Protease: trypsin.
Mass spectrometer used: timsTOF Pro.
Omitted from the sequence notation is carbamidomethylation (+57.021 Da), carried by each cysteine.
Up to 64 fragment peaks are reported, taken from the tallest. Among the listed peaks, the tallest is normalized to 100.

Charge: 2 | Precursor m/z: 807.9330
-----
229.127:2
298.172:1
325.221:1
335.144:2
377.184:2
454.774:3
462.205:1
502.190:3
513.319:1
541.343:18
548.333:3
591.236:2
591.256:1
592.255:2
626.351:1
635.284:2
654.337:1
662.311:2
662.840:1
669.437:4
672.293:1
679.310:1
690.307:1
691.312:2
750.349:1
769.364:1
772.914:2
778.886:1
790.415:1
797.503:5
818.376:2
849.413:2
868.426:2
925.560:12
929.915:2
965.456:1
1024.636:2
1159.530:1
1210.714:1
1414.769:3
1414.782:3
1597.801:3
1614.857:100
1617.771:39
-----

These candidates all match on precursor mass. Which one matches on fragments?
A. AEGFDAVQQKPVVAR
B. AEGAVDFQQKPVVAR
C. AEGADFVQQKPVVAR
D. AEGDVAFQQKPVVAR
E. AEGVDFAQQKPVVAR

AEGFDAVQQKPVVAR, labeled A. Matches among the b and y ions: 11 for A, 7 for B, 9 for C, 7 for D and 7 for E.

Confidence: firm, 99%
Fragment annotation:
229.13 → y2-NH3
325.22 → KPV internal
454.77 → y8-NH3 2+
502.19 → b5-H2O
541.34 → y5
548.33 → y10 2+
591.24 → b6
662.31 → a7
669.44 → y6
672.29 → b7-H2O
690.31 → b7
797.50 → y7
818.38 → b8
925.56 → y8
1024.64 → y9
1210.71 → y11
1414.78 → y13
1614.86 → precursor